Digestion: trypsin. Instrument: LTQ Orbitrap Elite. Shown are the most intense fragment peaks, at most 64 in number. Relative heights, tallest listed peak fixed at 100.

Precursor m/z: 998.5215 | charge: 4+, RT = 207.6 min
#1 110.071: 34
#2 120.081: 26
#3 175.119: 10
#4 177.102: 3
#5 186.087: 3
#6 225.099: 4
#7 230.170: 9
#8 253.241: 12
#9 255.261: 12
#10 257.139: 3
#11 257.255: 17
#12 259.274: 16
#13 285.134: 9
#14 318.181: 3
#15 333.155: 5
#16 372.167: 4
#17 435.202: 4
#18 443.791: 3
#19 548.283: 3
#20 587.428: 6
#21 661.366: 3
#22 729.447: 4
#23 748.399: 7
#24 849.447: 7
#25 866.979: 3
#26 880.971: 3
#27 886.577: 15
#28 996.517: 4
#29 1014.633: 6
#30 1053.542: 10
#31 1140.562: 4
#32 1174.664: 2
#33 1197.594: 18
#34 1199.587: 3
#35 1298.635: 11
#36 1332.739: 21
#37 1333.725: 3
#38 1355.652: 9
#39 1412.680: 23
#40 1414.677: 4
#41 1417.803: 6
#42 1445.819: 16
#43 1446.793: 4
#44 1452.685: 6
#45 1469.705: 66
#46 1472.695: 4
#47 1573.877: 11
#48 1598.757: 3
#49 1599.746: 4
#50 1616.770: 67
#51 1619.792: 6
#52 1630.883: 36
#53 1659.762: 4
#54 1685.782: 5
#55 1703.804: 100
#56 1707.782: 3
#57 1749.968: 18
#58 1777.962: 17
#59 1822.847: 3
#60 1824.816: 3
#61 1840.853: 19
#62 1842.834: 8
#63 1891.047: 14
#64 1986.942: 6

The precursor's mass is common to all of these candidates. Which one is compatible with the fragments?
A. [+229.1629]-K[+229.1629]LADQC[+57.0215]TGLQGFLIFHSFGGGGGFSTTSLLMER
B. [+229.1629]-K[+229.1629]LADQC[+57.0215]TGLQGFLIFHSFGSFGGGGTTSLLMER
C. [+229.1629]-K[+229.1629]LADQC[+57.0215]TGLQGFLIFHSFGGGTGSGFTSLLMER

C, [+229.1629]-K[+229.1629]LADQC[+57.0215]TGLQGFLIFHSFGGGTGSGFTSLLMER. Matched b and y fragment ions: 24 for A, 23 for B and 28 for C.

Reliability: 0.99
Fragment ions: y1 = 175.119; y3 = 435.202; y4 = 548.283; y5 = 661.366; y6 = 748.399; y7 = 849.447; y8 = 996.517; y9 = 1053.542; y10 = 1140.562; y11 = 1197.594; y12 = 1298.635; y13 = 1355.652; y14 = 1412.680; y15 = 1469.705; y16 = 1616.770; y17 = 1703.804; y18 = 1840.853; b1 = 587.428; b4 = 886.577; b4 2+ = 443.791; b5 = 1014.633; b6 = 1174.664; b8 = 1332.739; b9 = 1445.819; b10 = 1573.877; b11 = 1630.883; b12 = 1777.962; b13 = 1891.047; y15-NH3 = 1452.685; y16-H2O = 1598.757; y16-NH3 = 1599.746; y17-H2O = 1685.782; y18-H2O = 1822.847; b12-NH3 2+ = 880.971; a12 = 1749.968; int(QG) = 186.087; int(HS) = 225.099; int(FH-CO) = 257.139; int(FH) = 285.134; int(GFL) = 318.181; int(QGF) = 333.155; int(FHS) = 372.167; immonium H = 110.071; immonium F = 120.081; tag ion = 230.170